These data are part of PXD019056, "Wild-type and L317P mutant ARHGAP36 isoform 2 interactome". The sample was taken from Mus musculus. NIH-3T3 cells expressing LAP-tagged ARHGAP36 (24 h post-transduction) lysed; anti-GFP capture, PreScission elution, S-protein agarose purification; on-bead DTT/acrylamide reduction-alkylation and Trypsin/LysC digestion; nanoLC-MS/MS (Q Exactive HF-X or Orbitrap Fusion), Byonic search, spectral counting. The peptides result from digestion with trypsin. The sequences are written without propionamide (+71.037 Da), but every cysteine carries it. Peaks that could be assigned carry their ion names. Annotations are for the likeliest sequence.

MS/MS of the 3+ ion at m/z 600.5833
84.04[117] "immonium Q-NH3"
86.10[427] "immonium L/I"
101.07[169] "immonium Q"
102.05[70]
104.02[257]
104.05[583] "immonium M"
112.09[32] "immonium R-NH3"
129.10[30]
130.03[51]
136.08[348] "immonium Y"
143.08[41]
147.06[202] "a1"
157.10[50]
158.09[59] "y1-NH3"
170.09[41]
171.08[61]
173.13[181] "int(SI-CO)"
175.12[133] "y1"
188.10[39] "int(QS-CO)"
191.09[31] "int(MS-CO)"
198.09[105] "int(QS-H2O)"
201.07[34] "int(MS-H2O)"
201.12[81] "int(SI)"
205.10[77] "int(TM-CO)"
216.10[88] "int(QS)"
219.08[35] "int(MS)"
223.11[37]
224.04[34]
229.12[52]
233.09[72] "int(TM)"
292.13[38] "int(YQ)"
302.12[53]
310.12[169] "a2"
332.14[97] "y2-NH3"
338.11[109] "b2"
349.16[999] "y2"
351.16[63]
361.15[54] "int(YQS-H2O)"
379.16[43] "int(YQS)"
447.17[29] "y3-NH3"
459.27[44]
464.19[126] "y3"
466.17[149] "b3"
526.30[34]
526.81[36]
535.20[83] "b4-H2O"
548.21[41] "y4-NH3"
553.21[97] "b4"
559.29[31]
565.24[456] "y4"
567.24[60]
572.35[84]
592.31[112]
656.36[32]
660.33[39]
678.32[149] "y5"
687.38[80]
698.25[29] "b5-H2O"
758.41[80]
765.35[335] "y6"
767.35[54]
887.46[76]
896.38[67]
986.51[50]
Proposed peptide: CYQSYSTMSITDCR
Estimated confidence: 99%
Mods: only the fixed ones
Precursor mass error: -2.4 ppm
Bond coverage: 9 of 13
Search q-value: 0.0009
Protein match: Ribonuclease pancreatic (RNASE1, P61823)
Species: Bos taurus
Observed mass: 1798.728 Da